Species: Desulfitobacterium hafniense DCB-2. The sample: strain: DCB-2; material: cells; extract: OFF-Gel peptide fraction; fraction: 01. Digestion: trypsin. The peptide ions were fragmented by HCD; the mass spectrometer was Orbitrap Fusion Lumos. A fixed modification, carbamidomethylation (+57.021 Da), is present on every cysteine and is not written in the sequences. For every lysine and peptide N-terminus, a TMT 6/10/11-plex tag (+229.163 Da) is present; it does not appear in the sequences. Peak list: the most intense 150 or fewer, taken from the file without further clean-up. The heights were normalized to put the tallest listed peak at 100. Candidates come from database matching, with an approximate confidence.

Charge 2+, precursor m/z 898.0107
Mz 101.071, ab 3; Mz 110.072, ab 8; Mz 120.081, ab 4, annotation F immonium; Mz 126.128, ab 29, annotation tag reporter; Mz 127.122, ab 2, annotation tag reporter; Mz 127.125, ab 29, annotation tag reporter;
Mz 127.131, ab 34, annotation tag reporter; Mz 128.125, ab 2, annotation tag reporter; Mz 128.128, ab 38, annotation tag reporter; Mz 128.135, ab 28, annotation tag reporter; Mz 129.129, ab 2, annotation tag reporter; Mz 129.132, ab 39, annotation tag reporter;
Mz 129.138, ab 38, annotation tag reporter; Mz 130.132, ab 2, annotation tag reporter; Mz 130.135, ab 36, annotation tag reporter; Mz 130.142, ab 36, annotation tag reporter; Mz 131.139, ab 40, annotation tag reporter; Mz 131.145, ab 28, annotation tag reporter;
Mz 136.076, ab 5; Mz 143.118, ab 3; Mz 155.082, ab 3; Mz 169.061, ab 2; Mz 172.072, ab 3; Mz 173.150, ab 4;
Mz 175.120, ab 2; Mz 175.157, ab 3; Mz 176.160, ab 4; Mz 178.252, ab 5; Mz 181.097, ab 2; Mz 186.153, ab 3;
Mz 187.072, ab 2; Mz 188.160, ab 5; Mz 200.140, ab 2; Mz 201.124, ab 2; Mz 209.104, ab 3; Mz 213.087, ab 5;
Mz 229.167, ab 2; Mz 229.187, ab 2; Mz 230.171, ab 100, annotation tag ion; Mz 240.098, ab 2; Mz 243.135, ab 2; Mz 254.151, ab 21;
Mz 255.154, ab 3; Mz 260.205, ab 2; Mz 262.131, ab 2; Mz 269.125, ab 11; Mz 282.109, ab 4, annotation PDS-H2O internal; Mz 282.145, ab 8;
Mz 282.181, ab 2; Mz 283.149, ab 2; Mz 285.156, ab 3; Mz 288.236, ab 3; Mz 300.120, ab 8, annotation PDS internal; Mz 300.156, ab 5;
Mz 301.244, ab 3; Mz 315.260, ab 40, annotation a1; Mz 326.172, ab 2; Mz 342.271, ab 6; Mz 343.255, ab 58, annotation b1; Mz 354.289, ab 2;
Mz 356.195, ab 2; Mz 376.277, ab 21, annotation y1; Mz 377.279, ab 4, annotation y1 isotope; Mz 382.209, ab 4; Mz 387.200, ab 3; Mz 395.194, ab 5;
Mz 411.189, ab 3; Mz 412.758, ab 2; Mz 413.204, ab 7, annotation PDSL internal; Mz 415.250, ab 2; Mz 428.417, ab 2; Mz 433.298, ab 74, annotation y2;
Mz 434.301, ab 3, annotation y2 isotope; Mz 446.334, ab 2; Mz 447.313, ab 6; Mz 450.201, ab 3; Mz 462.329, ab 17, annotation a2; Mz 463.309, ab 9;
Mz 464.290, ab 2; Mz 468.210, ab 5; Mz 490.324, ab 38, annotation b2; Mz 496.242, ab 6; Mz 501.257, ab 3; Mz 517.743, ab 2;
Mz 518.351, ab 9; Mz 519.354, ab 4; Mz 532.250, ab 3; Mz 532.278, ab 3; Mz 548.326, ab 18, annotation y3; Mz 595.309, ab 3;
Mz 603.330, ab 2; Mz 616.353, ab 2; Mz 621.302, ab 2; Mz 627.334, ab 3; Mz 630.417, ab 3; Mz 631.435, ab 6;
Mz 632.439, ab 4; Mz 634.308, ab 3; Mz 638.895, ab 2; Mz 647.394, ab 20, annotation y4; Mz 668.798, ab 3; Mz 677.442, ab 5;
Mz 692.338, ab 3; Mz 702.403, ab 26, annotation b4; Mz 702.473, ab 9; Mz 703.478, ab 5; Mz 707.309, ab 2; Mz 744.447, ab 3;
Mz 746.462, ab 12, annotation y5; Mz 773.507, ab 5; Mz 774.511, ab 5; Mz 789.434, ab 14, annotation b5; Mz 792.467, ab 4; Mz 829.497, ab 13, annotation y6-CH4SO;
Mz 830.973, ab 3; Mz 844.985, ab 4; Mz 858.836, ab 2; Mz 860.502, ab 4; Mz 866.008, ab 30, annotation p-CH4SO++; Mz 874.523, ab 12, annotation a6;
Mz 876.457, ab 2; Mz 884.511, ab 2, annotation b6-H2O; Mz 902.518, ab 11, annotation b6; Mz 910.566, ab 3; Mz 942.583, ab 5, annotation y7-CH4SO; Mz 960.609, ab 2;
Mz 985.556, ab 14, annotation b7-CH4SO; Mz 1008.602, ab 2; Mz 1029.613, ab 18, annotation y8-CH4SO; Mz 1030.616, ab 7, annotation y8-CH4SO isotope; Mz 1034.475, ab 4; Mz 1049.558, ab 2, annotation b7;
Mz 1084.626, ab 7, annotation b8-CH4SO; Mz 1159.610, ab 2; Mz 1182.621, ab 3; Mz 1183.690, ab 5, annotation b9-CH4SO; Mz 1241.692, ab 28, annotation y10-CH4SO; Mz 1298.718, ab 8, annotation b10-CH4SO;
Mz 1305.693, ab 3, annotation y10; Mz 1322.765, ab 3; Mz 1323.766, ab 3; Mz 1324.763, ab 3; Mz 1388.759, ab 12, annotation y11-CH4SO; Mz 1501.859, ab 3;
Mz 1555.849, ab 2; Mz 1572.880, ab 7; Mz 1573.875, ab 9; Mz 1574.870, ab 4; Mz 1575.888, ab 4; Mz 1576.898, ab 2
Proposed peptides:
1. IFPDSLM[Oxidation]VVDGK: very high, 99%
Mods: oxidation on M7; Molecular formula: C76[13C]8H137N15[15N]2O23S; Mass error: +3.6 ppm; Intensity explained: 73%; Backbone bonds with an ion: 10 of 11; Species: Desulfitobacterium hafniense